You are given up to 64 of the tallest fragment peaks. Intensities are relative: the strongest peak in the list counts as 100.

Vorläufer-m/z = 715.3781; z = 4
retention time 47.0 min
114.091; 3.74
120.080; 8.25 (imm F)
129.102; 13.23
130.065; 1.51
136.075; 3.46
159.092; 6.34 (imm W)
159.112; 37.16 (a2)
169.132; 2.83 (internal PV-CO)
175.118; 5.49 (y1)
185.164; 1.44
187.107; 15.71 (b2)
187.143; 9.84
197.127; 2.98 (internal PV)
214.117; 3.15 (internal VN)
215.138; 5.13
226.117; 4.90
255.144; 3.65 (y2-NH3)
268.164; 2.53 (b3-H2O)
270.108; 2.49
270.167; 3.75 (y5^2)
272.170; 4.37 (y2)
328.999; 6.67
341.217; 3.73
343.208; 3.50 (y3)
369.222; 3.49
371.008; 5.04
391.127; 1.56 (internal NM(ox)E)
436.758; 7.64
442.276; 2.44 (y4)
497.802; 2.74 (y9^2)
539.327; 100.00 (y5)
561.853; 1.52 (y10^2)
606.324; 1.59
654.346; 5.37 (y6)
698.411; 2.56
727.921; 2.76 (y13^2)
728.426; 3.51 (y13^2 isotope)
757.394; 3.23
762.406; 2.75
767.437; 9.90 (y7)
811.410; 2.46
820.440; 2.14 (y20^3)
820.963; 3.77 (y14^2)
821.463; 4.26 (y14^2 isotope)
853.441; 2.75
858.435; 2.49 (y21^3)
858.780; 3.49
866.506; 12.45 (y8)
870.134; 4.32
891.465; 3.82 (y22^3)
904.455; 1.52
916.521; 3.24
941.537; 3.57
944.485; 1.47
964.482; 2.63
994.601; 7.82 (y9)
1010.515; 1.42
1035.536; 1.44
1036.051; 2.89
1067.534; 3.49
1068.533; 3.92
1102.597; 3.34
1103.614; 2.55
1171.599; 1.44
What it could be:
- SVVNM(ox)EWDKIWAFNKKVIDPVAPR (0.99)
Theoretical neutral mass: 2857.4949 Da
Error: -4.1 ppm
Backbone bonds with an ion: 15 of 23
Organism: Homo sapiens

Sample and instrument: Sample: Homo sapiens. Cleaved with trypsin. Ion dissociation was performed by HCD.